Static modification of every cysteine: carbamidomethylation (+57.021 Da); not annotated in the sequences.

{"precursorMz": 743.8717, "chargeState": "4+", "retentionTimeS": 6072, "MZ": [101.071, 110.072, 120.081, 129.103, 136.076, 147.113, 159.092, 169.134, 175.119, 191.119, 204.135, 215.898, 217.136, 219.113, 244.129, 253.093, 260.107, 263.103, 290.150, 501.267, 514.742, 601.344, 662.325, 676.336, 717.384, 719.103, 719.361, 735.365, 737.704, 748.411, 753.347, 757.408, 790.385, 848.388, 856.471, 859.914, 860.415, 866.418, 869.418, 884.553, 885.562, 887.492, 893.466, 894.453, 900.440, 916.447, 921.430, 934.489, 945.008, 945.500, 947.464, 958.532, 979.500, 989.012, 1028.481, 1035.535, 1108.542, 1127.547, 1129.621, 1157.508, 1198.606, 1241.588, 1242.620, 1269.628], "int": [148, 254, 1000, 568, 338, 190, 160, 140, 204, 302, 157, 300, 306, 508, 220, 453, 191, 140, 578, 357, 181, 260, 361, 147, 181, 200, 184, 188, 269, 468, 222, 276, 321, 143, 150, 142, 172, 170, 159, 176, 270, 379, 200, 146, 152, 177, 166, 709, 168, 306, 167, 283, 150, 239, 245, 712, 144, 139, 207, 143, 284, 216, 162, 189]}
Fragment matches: [(147.11, "y1"), (501.27, "y4"), (1028.48, "y8"), (514.74, "y8(2+)"), (719.10, "y23(4+)"), (260.11, "b2"), (866.42, "b7"), (979.50, "b8"), (1108.54, "b9"), (676.34, "b11(2+)"), (859.91, "b14(2+)"), (916.45, "b15(2+)"), (129.10, "y1-H2O"), (101.07, "imm(Q)"), (110.07, "imm(H)"), (120.08, "imm(F)"), (136.08, "imm(Y)"), (860.42, "b14(2+) 13C")]
Matches:
1) VCEHLNLLEKDYFGLLFQDHPEQK (confidence 90%)
Calculated monoisotopic mass: 2971.4538 Da | Precursor mass error: +1.3 ppm | Matched intensity: 28% | Bond coverage: 11 of 23 | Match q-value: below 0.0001 | Protein match: Band 4.1-like protein 2 (Epb41l2, O70318) | Residues: 240-263 | Organism: Mus musculus
Looks chimeric with: AFAYTWFNLQAR (2+), giving y1 175.12, b2 219.11, b3 290.15, y5 601.34, y6 748.41, y7 934.49, y8 1035.54, y9 1198.61

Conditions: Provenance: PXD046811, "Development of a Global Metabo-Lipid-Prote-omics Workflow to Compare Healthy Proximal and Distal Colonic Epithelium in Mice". The sample was sourced from Mus musculus. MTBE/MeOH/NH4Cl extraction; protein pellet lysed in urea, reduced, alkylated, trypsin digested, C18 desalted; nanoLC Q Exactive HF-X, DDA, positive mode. Conditions of this sample: genotype: wild type; health: healthy. Proteins were digested with trypsin. Run on Q Exactive HF-X, fragmented with HCD.